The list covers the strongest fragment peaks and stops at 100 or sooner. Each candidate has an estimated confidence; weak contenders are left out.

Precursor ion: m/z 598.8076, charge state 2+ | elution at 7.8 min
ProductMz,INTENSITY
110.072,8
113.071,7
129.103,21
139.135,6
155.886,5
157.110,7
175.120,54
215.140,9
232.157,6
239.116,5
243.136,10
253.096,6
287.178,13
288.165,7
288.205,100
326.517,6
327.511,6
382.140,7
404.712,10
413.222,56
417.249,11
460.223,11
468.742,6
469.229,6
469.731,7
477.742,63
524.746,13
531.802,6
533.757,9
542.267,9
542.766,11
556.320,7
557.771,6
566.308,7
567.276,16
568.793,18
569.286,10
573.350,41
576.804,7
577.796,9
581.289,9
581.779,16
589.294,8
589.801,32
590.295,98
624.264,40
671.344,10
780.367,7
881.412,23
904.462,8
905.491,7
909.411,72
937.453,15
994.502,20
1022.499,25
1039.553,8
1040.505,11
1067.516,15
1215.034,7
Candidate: LEEHDREIR [99%]
Theoretical neutral mass: 1195.5945 Da
Precursor mass error: +5.1 ppm
Explained intensity: 74%
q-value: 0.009
Protein match: Chromosome partition protein Smc (SAMN02745219_02459, A0A1M6IZG0)
Observed mass: 1195.601 Da
Assignments: 110.072 imm. H, 157.110 y1-H2O, 175.120 y1, 215.140 a2, 243.136 b2, 253.096 HD internal, 287.178 y4²⁺, 288.205 y2, 382.140 EHD internal, 404.712 y6-NH3²⁺, 413.222 y6²⁺, 417.249 y3, 468.742 y7-H2O²⁺, 469.229 y7-NH3²⁺, 477.742 y7²⁺, 533.757 y8-NH3²⁺, 542.267 y8²⁺, 542.766 y8²⁺ iso1, 556.320 y4-NH3, 573.350 y4, 589.801 p-H2O²⁺, 590.295 p-NH3²⁺, 624.264 b5, 671.344 y5-NH3, 780.367 b6, 881.412 a7, 909.411 b7, 937.453 y7-NH3, 994.502 a8, 1022.499 b8

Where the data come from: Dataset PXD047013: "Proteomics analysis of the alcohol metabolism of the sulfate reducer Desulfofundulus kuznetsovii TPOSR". Sample organism: Desulfofundulus sp. TPOSR. The sample: strain: TPOSR (DSM 110707); genome: GCF_011393055.1; material: cells; treatment: methanol (20 mM) as electron donor; time: mid-exponential phase. Digestion of the proteins employed trypsin. The peptide ions were fragmented by HCD; the mass spectrometer was Orbitrap Exploris 480.